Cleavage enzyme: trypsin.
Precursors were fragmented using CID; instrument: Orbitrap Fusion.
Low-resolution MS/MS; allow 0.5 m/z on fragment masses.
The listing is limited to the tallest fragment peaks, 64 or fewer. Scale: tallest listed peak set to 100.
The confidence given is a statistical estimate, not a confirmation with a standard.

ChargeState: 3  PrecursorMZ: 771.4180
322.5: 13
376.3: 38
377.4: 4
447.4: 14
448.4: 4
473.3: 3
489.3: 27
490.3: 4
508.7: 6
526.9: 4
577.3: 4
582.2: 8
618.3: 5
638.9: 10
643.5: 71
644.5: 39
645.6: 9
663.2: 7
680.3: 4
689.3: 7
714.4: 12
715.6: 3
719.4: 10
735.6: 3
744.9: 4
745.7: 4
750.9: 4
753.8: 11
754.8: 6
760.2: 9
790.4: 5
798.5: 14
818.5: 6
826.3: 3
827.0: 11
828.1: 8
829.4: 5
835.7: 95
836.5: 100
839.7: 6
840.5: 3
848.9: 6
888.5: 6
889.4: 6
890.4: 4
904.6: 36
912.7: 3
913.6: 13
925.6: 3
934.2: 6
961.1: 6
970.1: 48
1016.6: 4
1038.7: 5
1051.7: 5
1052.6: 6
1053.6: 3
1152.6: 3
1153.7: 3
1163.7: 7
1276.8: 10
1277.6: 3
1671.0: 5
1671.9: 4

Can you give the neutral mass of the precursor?
It is 2311.232 Da, since (m/z − 1.00728) × 3 gives that value.

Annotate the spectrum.
y4++ at 322.5, y1 at 376.3, y2 at 447.4, y2 13C at 448.4, y4 at 643.5, y4 13C at 644.5, b10++ at 663.2, y5 at 714.4, b13++ at 835.7, b6 at 888.5, b7 at 1051.7, b8 at 1152.6

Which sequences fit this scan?
1) [+229.1629]-FLVEVAYTDGC[+57.0215]NAPVAK[+229.1629] [0.99]

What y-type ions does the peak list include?
y1, y2, y4 and y5.